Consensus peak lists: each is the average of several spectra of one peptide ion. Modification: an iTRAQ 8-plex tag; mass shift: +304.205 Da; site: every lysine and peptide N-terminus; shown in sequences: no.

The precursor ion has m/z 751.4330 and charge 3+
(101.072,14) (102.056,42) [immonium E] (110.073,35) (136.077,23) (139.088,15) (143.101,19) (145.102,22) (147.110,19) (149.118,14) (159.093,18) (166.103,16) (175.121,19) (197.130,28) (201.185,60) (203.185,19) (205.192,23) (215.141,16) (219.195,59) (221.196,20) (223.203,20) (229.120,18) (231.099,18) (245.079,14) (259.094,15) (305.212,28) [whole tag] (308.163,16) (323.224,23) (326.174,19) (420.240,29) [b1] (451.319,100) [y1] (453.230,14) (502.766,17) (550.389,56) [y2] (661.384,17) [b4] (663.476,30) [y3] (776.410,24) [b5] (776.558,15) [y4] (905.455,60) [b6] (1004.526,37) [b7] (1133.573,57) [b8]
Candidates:
- DIGADEVEITEILVK 99%
Modifications: only the fixed ones; Formula: C86[13C]14H170N22[15N]2O33; Bonds covered: 10 of 14; Species: Escherichia coli

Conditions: Species: Escherichia coli. For these spectra the fragmentation method was HCD.